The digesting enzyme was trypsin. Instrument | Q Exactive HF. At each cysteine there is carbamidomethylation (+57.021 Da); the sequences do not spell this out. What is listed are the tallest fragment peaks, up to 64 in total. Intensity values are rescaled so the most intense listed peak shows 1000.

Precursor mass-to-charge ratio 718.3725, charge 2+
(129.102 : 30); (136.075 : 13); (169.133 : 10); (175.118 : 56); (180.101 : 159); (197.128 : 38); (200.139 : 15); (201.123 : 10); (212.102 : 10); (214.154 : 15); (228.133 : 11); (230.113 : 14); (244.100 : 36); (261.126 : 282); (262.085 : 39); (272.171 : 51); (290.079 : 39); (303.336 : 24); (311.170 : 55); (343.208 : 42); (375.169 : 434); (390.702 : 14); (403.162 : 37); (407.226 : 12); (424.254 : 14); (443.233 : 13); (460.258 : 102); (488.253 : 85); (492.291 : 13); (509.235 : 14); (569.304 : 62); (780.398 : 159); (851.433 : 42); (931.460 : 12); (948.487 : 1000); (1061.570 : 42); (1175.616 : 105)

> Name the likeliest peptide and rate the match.
LM[+15.9949]NLPAPNPEAPR - 0.99

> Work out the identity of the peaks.
175.118 -> y1, 197.128 -> b2-CH4SO, 200.139 -> internal NL-CO, 212.102 -> internal PN, 228.133 -> internal NL, 261.126 -> b2, 262.085 -> internal M[+15.9949]N, 272.171 -> y2, 311.170 -> b3-CH4SO, 343.208 -> y3, 375.169 -> b3, 390.702 -> y7 2+, 424.254 -> b4-CH4SO, 460.258 -> a4, 488.253 -> b4, 509.235 -> internal PNPEA, 569.304 -> y5, 780.398 -> y7, 851.433 -> y8, 931.460 -> y9-NH3, 948.487 -> y9, 1061.570 -> y10, 1175.616 -> y11

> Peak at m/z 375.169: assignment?
The peak at m/z 375.169 is the ion b3, which here means the first 3 residues (LMN), charge 1+.